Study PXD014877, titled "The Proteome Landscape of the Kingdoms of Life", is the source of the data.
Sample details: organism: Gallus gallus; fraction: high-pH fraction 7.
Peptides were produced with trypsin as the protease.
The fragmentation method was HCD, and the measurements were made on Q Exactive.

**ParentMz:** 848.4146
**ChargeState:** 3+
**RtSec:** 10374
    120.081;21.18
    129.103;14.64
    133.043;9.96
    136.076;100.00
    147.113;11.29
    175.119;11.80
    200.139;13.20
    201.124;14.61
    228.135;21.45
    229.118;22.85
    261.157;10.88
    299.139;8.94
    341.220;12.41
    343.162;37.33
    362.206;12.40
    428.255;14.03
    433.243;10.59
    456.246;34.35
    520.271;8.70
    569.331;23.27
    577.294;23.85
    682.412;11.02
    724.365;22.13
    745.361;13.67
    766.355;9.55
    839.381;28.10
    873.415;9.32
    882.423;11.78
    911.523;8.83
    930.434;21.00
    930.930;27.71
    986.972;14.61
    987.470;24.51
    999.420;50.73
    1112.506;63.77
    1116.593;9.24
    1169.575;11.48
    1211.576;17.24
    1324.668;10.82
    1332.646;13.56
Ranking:
1. VENILLNDSGNYVLC[Carbamidomethyl]DFGSATNK, probability 90%
Mods: carbamidomethylation on C15
Chemical formula: C109H171N29O39S
Calculated monoisotopic mass: 2542.2010 Da
Error: +8.3 ppm
Intensity explained: 76%
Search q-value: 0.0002
Protein: non-specific serine/threonine protein kinase (BMP2K, E1C764)
Observed mass: 2542.222 Da
Peak labels: y_1+ = 147.113, y_2+ = 261.157, y_3+ = 362.206, y_4+ = 433.243, y_5+ = 520.271, y_6+ = 577.294, y_7+ = 724.365, y_8+ = 839.381, y_9+ = 999.420, y_10+ = 1112.506, y_11+ = 1211.576, b_2+ = 229.118, b_3+ = 343.162, b_4+ = 456.246, b_5+ = 569.331, b_6+ = 682.412, b_11+ = 1169.575, b_12+ = 1332.646, y_1-H2O+ = 129.103, a_2+ = 201.124, int NI-CO = 200.139, int NI = 228.135, int NIL = 341.220, imm(F) = 120.081, imm(C(cam)) = 133.043, imm(Y) = 136.076